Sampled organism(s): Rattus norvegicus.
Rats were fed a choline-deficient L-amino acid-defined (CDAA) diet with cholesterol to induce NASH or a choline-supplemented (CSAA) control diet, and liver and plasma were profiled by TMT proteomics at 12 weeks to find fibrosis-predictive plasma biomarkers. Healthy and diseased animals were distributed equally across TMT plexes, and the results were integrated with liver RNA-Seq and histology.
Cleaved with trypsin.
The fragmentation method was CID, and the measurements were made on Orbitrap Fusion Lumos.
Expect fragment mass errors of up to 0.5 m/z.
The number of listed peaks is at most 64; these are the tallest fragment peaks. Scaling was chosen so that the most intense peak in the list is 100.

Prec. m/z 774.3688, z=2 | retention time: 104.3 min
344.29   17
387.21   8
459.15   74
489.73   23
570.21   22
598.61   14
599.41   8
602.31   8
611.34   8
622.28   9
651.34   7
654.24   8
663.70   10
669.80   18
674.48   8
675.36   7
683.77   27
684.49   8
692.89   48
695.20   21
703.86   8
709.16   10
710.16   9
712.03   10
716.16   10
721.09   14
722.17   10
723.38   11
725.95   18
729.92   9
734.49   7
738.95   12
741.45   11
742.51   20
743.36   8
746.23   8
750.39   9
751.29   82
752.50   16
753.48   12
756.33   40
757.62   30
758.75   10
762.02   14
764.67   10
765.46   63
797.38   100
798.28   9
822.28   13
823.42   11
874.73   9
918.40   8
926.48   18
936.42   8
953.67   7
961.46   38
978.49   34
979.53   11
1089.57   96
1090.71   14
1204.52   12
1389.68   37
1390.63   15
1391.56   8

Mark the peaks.
344.29 [b1]; 459.15 [b2]; 570.21 [y4]; 602.31 [b8²⁺]; 622.28 [b3]; 723.38 [a4]; 734.49 [b4-NH3]; 751.29 [b4]; 765.46 [parent-H2O²⁺]; 797.38 [y6]; 798.28 [y6 M+1]; 822.28 [b5]; 926.48 [y7]; 961.46 [b6-NH3]; 978.49 [b6]; 979.53 [b6 M+1]; 1089.57 [y8]; 1090.71 [y8 M+1]; 1204.52 [y9]

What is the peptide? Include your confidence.
1. [TMT6plex]-NDYEARPQYY (prob. 99%)

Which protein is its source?
Protein diaphanous homolog 1 (Diaph1, F1M775), residues 422 to 431 (not unique: other genes encoding it, 1).

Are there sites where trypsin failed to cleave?
Zero missed sites.

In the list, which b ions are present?
b1, b2, b3, b4, b5, b6 and b8.